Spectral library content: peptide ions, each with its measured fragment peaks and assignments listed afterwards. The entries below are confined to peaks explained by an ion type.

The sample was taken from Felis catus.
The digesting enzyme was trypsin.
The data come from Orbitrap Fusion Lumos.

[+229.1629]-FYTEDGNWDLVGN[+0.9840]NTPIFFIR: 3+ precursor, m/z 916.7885
```text
120.081 (8) [imm F]
136.076 (7) [imm Y]
159.092 (42) [imm W]
172.072 (5) [int(GN)]
175.119 (15) [y1]
183.149 (10) [int(PI-CO)]
201.123 (6) [int(DL-CO)]
211.144 (8) [int(PI)]
216.097 (5) [int(NT)]
229.118 (6) [int(DL)]
230.170 (18) [intact tag]
288.203 (10) [y2]
295.145 (5) [int(FF)]
302.114 (16) [int(WD)]
349.245 (4) [a1]
377.239 (14) [b1]
435.274 (5) [y3]
540.303 (21) [b2]
582.339 (16) [y4]
641.350 (18) [b3]
770.393 (24) [b4]
775.444 (5) [y6-NH3]
792.477 (36) [y6]
885.419 (31) [b5]
893.524 (11) [y7]
942.441 (21) [b6]
989.562 (5) [y8-H2O]
1007.567 (39) [y8]
1028.488 (13) [a7]
1038.471 (6) [b7-H2O]
1056.483 (71) [b7]
1122.595 (15) [y9]
1161.608 (9) [y10-H2O]
1162.604 (13) [y10-H2O 13C]
1179.616 (100) [y10]
1278.683 (16) [y11]
1357.588 (42) [b9]
1391.765 (8) [y12]
1470.671 (5) [b10]
```
Est. probability: 98%

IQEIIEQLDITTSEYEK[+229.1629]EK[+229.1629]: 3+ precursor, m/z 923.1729
```text
215.139 (10) [int(IT)]
225.123 (10) [b2-NH3]
227.175 (9) [int(II)]
230.170 (43) [intact tag]
240.098 (10) [int(QE-H2O)]
242.150 (53) [b2]
243.134 (15) [int(EI)]
258.108 (31) [int(QE)]
353.182 (12) [b3-H2O]
354.165 (10) [b3-NH3]
357.177 (10) [int(QLD)]
371.192 (100) [b3]
376.276 (29) [y1]
431.792 (11) [y3^2+]
484.276 (30) [b4]
505.318 (9) [y2]
577.845 (12) [y5^2+]
685.883 (8) [y7^2+]
736.404 (17) [y8^2+]
786.929 (25) [y9^2+]
843.472 (30) [y10^2+]
862.579 (7) [y3]
900.984 (44) [y11^2+]
957.526 (34) [y12^2+]
991.623 (8) [y4]
1013.042 (15) [y13-NH3^2+]
1021.557 (19) [y13^2+]
1077.074 (10) [y14-H2O^2+]
1086.078 (32) [y14^2+]
1142.616 (16) [y15^2+]
1143.117 (25) [y15^2+ 13C]
1154.676 (12) [y5]
1199.165 (7) [y16^2+]
1370.752 (17) [y7]
1471.802 (13) [y8]
1572.845 (11) [y9]
```
Est. probability: 99%

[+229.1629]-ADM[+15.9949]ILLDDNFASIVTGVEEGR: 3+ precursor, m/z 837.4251
```text
120.080 (62) [imm F]
230.170 (100) [intact tag]
232.140 (23) [y2]
490.229 (31) [y4]
563.268 (32) [b3]
646.316 (42) [y6]
676.353 (97) [b4]
725.433 (26) [b5-CH4SO]
747.361 (46) [y7]
789.435 (80) [b5]
846.429 (90) [y8]
902.516 (44) [b6]
959.513 (27) [y9]
1046.546 (67) [y10]
1117.581 (38) [y11]
1246.625 (33) [b9]
1264.660 (22) [y12]
```
Est. probability: 99%

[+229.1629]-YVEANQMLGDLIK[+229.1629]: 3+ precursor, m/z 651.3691
```text
101.070 (9) [imm Q]
102.054 (4) [imm E]
104.052 (18) [imm M]
136.075 (3) [imm Y]
171.112 (3) [int(LG)]
186.087 (11) [int(AN)]
217.136 (5) [int(ML-CO)]
230.169 (25) [intact tag]
243.108 (6) [int(NQ)]
245.131 (2) [int(ML)]
286.139 (13) [int(LGD)]
365.239 (4) [a1]
376.275 (100) [y1]
393.232 (14) [b1]
399.222 (3) [int(LGDL)]
489.359 (72) [y2]
492.301 (33) [b2]
593.348 (3) [a3]
602.442 (38) [y3]
603.329 (3) [b3-H2O]
621.343 (74) [b3]
674.369 (7) [b4-H2O]
692.380 (60) [b4]
717.469 (22) [y4]
756.482 (3) [y5-H2O]
774.490 (69) [y5]
778.427 (4) [a5]
789.401 (3) [b5-NH3]
806.422 (40) [b5]
887.573 (31) [y6]
906.486 (10) [a6]
916.468 (2) [b6-H2O]
917.455 (7) [b6-NH3]
934.480 (75) [b6]
1018.612 (6) [y7]
1037.528 (3) [a7]
1048.492 (5) [b7-NH3]
1065.521 (19) [b7]
1350.651 (8) [b10]
```
Est. probability: 99%

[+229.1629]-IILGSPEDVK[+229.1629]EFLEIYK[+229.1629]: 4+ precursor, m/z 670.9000
```text
120.080 (20) [imm F]
136.075 (13) [imm Y]
199.107 (5) [int(PE-CO)]
215.138 (5) [int(LE-CO)]
227.102 (8) [int(PE)]
230.170 (29) [intact tag]
243.134 (6) [int(LE)]
315.259 (7) [a1]
342.129 (18) [int(PED)]
343.254 (16) [b1]
376.275 (54) [y1]
456.338 (19) [b2]
487.308 (10) [int(K[+229.1629]E)]
539.339 (100) [y2]
569.422 (20) [b3]
572.360 (8) [int(DVK[+229.1629])]
586.378 (4) [int(VK[+229.1629]E)]
626.443 (29) [b4]
652.422 (33) [y3]
685.480 (10) [a5]
695.465 (13) [b5-H2O]
701.402 (14) [int(EDVK[+229.1629])]
713.476 (65) [b5]
747.461 (4) [int(K[+229.1629]EFL)]
755.461 (5) [y8-H2O^2+]
755.965 (19) [b10^2+]
763.455 (6) [y4-H2O]
764.463 (9) [y8^2+]
781.465 (38) [y4]
798.460 (4) [int(PEDVK[+229.1629])]
813.998 (5) [y9^2+]
820.486 (60) [b11^2+]
871.512 (8) [y10^2+]
894.021 (43) [b12^2+]
927.500 (5) [int(PEDVK[+229.1629]E)]
936.033 (5) [y11^2+]
939.571 (5) [b7]
950.562 (16) [b13^2+]
1015.084 (36) [b14^2+]
1041.613 (4) [y6]
1054.597 (19) [b8]
1071.627 (4) [b15^2+]
```
Est. probability: 99%